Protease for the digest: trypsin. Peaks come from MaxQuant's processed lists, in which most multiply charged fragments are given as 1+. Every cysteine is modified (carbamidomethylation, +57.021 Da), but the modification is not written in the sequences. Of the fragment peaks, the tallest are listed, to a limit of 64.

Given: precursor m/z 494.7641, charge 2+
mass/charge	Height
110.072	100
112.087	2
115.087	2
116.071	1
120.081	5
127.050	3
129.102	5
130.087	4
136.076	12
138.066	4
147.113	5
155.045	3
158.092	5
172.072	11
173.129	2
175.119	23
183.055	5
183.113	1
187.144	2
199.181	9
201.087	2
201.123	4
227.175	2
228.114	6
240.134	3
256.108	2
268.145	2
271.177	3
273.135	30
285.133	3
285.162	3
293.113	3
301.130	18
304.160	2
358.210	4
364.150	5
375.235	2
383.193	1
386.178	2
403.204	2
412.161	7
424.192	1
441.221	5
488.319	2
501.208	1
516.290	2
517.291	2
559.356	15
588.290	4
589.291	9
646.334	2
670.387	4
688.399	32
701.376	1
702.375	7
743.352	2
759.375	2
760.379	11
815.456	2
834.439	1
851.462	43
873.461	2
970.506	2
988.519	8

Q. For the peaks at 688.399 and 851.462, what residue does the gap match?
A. The residue mass of tyrosine (Y) is 163.063, which matches the gap of 163.063.

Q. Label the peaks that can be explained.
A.
y1	175.119
y3	375.235
y4	488.319
y5	559.356
y6	688.399
y7	851.462
b2	301.130
b4	501.208
y1-NH3	158.092
y2-NH3	271.177
y3-NH3	358.210
y6-H2O	670.387
y7-NH3	834.439
b3-H2O	412.161
a2	273.135
parent	988.519
int. LS-CO	173.129
int. LS-H2O	183.113
int. EA	201.087
int. LS	201.123
int. YE	293.113
int. YEA	364.150
immonium H	110.072
immonium R-NH3	112.087
immonium Y	136.076

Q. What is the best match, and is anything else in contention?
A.
#1 HYEALSLR (confidence 99%)

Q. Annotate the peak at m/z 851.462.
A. The signal at m/z 851.462 is annotated y7: the last 7 residues (YEALSLR), charge 1+.

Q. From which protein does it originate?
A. Protein transport protein SEC23 (LOC118275263, A0A9R0DQI1, Spodoptera frugiperda), residues 331 to 338; number of other genes with the same peptide: 2.

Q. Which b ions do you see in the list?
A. b2 and b4.

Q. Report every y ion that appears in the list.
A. y1, y3, y4, y5, y6 and y7.